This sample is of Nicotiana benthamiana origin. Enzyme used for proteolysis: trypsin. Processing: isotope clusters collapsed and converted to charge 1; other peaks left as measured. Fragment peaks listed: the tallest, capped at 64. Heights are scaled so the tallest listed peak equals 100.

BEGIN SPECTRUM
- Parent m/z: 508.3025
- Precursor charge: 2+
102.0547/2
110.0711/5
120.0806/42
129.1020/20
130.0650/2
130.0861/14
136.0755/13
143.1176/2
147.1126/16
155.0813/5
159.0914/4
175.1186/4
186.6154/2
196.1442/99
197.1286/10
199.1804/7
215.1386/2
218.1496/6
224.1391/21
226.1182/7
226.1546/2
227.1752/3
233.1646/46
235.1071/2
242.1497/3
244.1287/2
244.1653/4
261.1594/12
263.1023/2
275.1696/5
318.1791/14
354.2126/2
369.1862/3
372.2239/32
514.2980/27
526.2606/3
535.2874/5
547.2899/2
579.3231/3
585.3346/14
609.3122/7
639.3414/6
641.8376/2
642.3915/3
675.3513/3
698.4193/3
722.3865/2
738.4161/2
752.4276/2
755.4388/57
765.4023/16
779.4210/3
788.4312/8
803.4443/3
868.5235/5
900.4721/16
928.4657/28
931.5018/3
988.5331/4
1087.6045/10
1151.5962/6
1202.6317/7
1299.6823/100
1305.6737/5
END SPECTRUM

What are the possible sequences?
{"FLGLAPVGNK": "99%"}

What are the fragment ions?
{"imm(F)": 120.0806, "y1-H2O": 129.1020, "y1-NH3": 130.0861, "y1": 147.1126, "a2": 233.1646, "GLA internal": 242.1497, "y2-NH3": 244.1287, "b2": 261.1594, "b3": 318.1791, "y5": 514.2980, "y6": 585.3346, "b7": 698.4193, "y8-NH3": 738.4161, "b8": 755.4388, "y9": 868.5235}

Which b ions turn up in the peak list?
b2, b3, b7 and b8.